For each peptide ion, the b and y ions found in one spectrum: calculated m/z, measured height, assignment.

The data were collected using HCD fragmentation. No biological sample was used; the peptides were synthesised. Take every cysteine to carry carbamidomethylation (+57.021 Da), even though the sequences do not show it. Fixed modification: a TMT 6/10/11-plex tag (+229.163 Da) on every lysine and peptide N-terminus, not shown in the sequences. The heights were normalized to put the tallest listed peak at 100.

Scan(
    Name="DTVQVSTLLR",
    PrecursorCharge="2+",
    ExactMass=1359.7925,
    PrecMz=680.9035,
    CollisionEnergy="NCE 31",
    mz=np.array([175.119,288.203,345.197,401.287,446.245,502.335,545.313,589.367,673.372,688.435,772.440,816.494,859.472,915.562,960.520,1016.610,1073.604,1186.688]),
    rel=np.array([89,8,63,5,31,8,42,25,100,26,54,46,28,32,46,84,47,40]),
    label=["y1","y2","b1","y3","b2","y4","b3","y5","b4","y6","b5","y7","b6","y8","b7","y9","b8","b9"]
)

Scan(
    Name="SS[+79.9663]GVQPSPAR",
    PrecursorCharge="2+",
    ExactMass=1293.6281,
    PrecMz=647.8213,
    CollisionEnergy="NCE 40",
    mz=np.array([175.119,317.202,343.209,484.201,527.294,640.290,655.352,754.421,768.349,811.442]),
    rel=np.array([100,42,34,11,79,18,35,11,33,68]),
    label=["y1","b1","y3","b2","y5","b4","y6","y7","b5","y8"]
)

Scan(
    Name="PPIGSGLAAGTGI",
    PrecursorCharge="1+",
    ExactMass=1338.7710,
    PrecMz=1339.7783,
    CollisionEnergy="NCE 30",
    mz=np.array([327.223,424.276,537.360,594.381,681.413,738.435,851.519,922.556,993.593,1013.563,1050.615,1151.662,1208.684]),
    rel=np.array([8,5,74,42,37,35,94,100,83,7,31,31,17]),
    label=["b1","b2","b3","b4","b5","b6","b7","b8","b9","y12","b10","b11","b12"]
)

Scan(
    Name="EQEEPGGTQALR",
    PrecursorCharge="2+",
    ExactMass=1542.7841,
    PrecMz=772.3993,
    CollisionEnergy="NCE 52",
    mz=np.array([175.119,288.203,359.213,487.271,616.314,645.368,702.389,745.357,799.442,842.409,899.431,928.485,956.452]),
    rel=np.array([100,10,77,44,40,2,2,32,14,2,4,3,5]),
    label=["y1","y2","b1","b2","b3","y6","y7","b4","y8","b5","b6","y9","b7"]
)

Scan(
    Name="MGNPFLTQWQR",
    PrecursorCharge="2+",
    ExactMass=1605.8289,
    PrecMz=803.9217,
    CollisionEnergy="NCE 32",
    mz=np.array([175.119,303.178,361.211,418.232,489.257,532.275,617.315,629.328,718.363,776.396,831.447,889.480,978.516,990.528,1075.568,1118.587,1189.611,1246.633,1304.666,1432.724]),
    rel=np.array([45,7,38,27,12,100,9,6,19,36,16,41,12,24,85,34,15,57,8,17]),
    label=["y1","y2","b1","b2","y3","b3","y4","b4","y5","b5","y6","b6","y7","b7","y8","b8","y9","y10","b9","b10"]
)

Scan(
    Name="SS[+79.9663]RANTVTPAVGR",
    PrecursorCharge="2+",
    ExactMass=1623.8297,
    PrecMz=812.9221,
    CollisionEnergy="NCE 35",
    mz=np.array([175.119,232.140,317.202,331.209,499.299,571.325,600.346,647.821,699.415,800.462,914.505,985.543]),
    rel=np.array([100,24,19,15,49,37,24,11,15,15,21,46]),
    label=["y1","y2","b1","y3","y5","y11 2+","y6","b10 2+","y7","y8","y9","y10"]
)

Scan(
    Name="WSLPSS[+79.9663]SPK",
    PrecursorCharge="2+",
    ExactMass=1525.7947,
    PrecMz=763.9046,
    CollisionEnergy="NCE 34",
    mz=np.array([376.276,416.250,473.328,503.282,560.361,616.366,713.418,800.450,911.444]),
    rel=np.array([39,44,68,88,32,100,5,7,6]),
    label=["y1","b1","y2","b2","y3","b3","b4","b5","y6"]
)

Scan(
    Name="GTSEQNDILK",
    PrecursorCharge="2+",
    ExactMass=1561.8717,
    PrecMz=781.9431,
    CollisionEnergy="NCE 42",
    mz=np.array([287.192,376.276,388.239,475.271,489.360,602.444,604.314,717.471,732.373,831.514,846.415,959.572,961.442,1074.526,1088.615,1175.647,1187.611,1276.695]),
    rel=np.array([29,100,32,26,48,39,39,11,19,8,11,5,91,13,2,2,7,2]),
    label=["b1","y1","b2","b3","y2","y3","b4","y4","b5","y5","b6","y6","b7","b8","y7","y8","b9","y9"]
)

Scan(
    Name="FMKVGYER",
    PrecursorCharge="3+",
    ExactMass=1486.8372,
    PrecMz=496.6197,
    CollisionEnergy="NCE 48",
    mz=np.array([175.119,304.162,377.239,433.272,467.225,482.806,490.790,508.279,511.317,524.246,556.310,592.849,623.315,657.370]),
    rel=np.array([100,7,36,36,3,10,2,18,18,15,4,1,12,2]),
    label=["y1","y2","b1","b3 2+","y3","b4 2+","y6 2+","b2","b5 2+","y4","y7 2+","b6 2+","y5","b7 2+"]
)